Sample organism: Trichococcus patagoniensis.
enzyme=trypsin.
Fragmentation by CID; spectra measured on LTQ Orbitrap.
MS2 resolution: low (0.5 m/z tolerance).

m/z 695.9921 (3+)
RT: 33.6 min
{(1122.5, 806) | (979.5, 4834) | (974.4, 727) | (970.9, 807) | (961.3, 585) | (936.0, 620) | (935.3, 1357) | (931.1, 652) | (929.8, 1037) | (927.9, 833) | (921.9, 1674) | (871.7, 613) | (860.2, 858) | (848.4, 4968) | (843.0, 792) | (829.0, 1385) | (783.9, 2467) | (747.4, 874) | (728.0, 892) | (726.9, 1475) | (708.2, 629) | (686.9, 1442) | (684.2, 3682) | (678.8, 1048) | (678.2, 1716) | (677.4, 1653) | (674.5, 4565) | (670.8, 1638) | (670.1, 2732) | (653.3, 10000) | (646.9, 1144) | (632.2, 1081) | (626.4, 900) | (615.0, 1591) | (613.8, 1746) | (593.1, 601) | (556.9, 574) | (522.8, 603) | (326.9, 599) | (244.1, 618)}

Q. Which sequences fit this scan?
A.
1. GADM[+15.9949]ENILNFEKDYPDAK | 99%

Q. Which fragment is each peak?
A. 244.1 = b3, 556.9 = y9 2+, 593.1 = y5, 613.8 = y10 2+, 653.3 = y16 3+, 670.1 = y11 2+, 677.4 = y17 3+, 708.2 = y6, 726.9 = y12 2+, 747.4 = b7 or b13 2+, 783.9 = y13 2+, 829.0 = b14 2+, 848.4 = y14 2+, 860.2 = b8, 921.9 = y15 2+, 935.3 = b16 2+, 974.4 = b9, 979.5 = y16 2+

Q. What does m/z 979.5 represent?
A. The peak at m/z 979.5 is assigned to y16 2+, which represents the last 16 residues (DMENILNFEKDYPDAK), charge 2+.